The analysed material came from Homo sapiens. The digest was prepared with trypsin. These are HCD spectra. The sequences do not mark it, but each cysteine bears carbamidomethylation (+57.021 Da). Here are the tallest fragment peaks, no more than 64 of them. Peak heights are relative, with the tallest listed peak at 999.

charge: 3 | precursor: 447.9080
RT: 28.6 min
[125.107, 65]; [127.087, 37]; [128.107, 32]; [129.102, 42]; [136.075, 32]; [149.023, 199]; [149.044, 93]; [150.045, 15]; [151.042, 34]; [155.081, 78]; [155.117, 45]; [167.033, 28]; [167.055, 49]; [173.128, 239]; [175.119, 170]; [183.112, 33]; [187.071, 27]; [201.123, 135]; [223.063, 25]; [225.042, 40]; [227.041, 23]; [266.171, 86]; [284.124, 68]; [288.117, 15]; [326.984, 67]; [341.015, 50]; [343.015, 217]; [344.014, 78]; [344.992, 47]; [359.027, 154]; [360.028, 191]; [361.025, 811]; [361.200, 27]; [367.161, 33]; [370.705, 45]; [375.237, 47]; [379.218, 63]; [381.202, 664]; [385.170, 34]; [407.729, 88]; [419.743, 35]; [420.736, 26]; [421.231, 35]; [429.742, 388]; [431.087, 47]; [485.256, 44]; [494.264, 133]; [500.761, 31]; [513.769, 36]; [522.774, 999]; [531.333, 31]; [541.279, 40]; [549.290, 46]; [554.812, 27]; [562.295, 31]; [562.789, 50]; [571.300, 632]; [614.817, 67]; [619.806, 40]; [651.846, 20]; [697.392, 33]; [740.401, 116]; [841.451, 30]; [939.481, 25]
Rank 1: LSPGETPERSLR
Posterior probability: 0.99
Molecular formula: C56H96N18O20 | Precursor mass error: -2.0 ppm | Protein's organism: Homo sapiens | Precursor neutral mass: 1340.702 Da | Order not fixed by the main ion series: P7-E8, S10-L11
Annotated peaks:
ion	m/z
y1	175.119
y3	375.237
y4	531.333
y4++	266.171
y6++	379.218
y7++	429.742
y8++	494.264
y9++	522.774
y10++	571.300
y10+++	381.202
y11++	614.817
b2	201.123
y6-NH3	740.401
y6-NH3++	370.705
y7-NH3	841.451
y7-H2O++	420.736
y7-NH3++	421.231
y8-H2O++	485.256
y9-H2O++	513.769
y10-H2O++	562.295
y10-NH3++	562.789
b2-H2O	183.112
a2	173.128
int. PG-CO	127.087
int. PG	155.081
int. GE	187.071
int. PGE	284.124
int. GET	288.117
int. PGET	385.170